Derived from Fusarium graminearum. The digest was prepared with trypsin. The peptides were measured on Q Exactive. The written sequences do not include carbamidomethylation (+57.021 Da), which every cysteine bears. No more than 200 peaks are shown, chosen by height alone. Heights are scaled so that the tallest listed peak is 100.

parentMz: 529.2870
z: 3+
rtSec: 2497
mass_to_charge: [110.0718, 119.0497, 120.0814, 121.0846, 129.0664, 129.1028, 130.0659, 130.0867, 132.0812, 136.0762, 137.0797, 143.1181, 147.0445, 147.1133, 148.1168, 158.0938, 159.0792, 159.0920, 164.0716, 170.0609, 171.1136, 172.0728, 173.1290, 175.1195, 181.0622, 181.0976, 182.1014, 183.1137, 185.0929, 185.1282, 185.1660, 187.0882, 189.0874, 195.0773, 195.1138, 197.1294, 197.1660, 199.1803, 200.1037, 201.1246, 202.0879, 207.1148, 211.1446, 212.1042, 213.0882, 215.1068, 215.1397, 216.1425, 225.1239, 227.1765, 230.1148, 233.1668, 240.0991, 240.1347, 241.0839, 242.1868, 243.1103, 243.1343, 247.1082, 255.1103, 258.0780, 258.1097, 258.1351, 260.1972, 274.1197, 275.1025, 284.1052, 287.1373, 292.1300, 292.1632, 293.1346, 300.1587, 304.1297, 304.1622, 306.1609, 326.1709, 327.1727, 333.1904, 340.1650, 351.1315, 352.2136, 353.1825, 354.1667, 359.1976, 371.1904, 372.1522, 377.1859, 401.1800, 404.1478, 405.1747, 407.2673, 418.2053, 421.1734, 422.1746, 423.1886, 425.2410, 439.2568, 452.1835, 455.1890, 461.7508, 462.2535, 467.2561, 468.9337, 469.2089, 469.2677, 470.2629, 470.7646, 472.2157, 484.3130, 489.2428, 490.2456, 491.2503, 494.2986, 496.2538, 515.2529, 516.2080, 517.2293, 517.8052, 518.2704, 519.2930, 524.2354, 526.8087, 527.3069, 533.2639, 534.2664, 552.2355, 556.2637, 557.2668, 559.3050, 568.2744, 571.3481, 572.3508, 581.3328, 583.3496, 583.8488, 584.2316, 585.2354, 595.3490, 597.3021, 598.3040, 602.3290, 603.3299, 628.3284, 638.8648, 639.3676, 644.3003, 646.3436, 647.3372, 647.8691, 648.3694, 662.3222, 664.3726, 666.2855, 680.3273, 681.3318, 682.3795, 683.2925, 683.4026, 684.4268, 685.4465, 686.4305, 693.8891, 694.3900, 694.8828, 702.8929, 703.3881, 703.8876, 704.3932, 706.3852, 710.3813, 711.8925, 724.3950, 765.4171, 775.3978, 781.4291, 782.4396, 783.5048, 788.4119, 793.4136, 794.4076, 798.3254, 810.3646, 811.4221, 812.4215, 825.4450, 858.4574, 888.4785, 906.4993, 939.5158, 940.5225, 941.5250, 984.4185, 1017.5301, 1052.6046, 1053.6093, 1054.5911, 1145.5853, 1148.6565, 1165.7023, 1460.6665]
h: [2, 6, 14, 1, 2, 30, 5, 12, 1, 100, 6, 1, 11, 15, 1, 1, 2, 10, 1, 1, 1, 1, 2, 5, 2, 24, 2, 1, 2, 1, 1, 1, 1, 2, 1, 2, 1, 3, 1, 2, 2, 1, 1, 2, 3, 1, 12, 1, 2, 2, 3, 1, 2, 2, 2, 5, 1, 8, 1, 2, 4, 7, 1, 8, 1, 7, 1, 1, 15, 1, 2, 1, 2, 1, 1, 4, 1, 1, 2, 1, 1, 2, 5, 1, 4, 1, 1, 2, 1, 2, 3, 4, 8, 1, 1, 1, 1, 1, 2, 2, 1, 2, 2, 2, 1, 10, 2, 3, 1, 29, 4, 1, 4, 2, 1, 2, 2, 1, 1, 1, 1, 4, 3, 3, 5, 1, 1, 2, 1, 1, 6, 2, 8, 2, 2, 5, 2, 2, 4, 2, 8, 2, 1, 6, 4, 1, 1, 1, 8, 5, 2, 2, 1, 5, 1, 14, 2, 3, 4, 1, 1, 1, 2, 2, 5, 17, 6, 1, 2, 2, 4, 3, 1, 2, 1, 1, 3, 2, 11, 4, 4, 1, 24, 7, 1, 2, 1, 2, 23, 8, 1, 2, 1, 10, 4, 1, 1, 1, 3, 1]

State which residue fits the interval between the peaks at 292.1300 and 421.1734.
The residue matching the gap of 129.0434 is glutamate (E), residue mass 129.0426.

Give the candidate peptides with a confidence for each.
- YQEIIKETSSFIK - 99%

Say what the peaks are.
147.1133 (y(1)); 260.1972 (y(2)); 407.2673 (y(3)); 494.2986 (y(4)); 581.3328 (y(5)); 682.3795 (y(6)); 811.4221 (y(7)); 939.5158 (y(8)); 470.2629 (y(8)++); 1052.6046 (y(9)); 526.8087 (y(9)++); 583.3496 (y(10)++); 647.8691 (y(11)++); 711.8925 (y(12)++); 292.1300 (b(2)); 421.1734 (b(3)); 647.3372 (b(5)); 129.1028 (y(1)-H2O); 130.0867 (y(1)-NH3); 242.1868 (y(2)-H2O); 664.3726 (y(6)-H2O); 793.4136 (y(7)-H2O); 461.7508 (y(8)-NH3++); 517.8052 (y(9)-H2O++); 1148.6565 (y(10)-NH3); 638.8648 (y(11)-H2O++); 702.8929 (y(12)-H2O++); 703.3881 (y(12)-NH3++); 274.1197 (b(2)-H2O); 275.1025 (b(2)-NH3); 404.1478 (b(3)-NH3); 517.2293 (b(4)-NH3); 189.0874 (internal TS); 199.1803 (internal II-CO); 215.1397 (internal EI-CO); 225.1239 (internal EI-H2O); 227.1765 (internal II); 230.1148 (internal QE-CO); 240.0991 (internal QE-H2O); 243.1343 (internal EI); 258.1097 (internal QE); 423.1886 (internal TSSF); 484.3130 (internal EIIK); 120.0814 (immonium F); 136.0762 (immonium Y); 121.0846 (immonium F 13C); 137.0797 (immonium Y 13C); 148.1168 (y(1) 13C); 216.1425 (internal EI-CO 13C); 293.1346 (b(2) 13C); 422.1746 (b(3) 13C); 462.2535 (y(8)-NH3++ 13C); 470.7646 (y(8)++ 13C); 527.3069 (y(9)++ 13C); 583.8488 (y(10)++ 13C); 639.3676 (y(11)-H2O++ 13C); 648.3694 (y(11)++ 13C); 703.8876 (y(12)-NH3++ 13C); 704.3932 (y(12)-NH3++ 13C2); 812.4215 (y(7) 13C); 940.5225 (y(8) 13C); 941.5250 (y(8) 13C2); 1053.6093 (y(9) 13C)
Probably mixed in: GAAEMGADVAITYASR, charge 3, m/z 528.25; its peaks: 129.0664 (b(2)); 175.1195 (y(1)); 200.1037 (b(3)); 333.1904 (y(3)); 496.2538 (y(4)); 597.3021 (y(5)); 710.3813 (y(6)); 781.4291 (y(7))